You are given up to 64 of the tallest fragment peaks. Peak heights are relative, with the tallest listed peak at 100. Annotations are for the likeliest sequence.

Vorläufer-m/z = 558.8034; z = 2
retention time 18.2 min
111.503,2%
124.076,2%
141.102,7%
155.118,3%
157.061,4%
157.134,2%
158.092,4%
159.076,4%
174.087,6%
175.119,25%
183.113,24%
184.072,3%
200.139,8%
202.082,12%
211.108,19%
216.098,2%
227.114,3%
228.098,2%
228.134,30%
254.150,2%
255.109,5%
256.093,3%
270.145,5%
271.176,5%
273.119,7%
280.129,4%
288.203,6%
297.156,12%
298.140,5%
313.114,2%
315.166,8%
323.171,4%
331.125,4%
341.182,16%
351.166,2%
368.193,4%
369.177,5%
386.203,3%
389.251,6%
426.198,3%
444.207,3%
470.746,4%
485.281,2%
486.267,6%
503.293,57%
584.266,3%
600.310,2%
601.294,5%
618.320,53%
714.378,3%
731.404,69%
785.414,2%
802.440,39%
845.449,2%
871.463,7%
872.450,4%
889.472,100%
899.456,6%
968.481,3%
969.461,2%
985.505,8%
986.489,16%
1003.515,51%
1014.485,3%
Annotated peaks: 175.119 [y1], 288.203 [y2], 389.251 [y3], 503.293 [y4], 618.320 [y5], 731.404 [y6], 802.440 [y7], 889.472 [y8], 1003.515 [y9], 228.134 [b2], 315.166 [b3], 386.203 [b4], 158.092 [y1-NH3], 271.176 [y2-NH3], 485.281 [y4-H2O], 486.267 [y4-NH3], 600.310 [y5-H2O], 601.294 [y5-NH3], 714.378 [y6-NH3], 785.414 [y7-NH3], 871.463 [y8-H2O], 872.450 [y8-NH3], 985.505 [y9-H2O], 986.489 [y9-NH3], 211.108 [b2-NH3], 297.156 [b3-H2O], 298.140 [b3-NH3], 368.193 [b4-H2O], 369.177 [b4-NH3], 200.139 [a2], 159.076 [internal SA], 174.087 [internal NS-CO], 184.072 [internal NS-H2O], 202.082 [internal NS], 216.098 [internal NT], 255.109 [internal NSA-H2O], 273.119 [internal NSA], 313.114 [internal DNT-H2O], 331.125 [internal DNT], 444.207 [internal LDNT]
First choice: INSALDNTLR [near certain]
Modified residues: none
Chemical formula: C46H81N15O17
Precursor error: -1.1 ppm
Intensity explained: 85%
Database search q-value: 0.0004
Stretches of unproven order: none

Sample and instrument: The analysed material came from Chryseobacterium sp. P567. Sample details: strain: WX1; material: cells; time: 24 h; medium: doxycycline degradation medium. The enzyme used for digestion was trypsin. MS2 spectra: HCD, acquired on Orbitrap Exploris 480.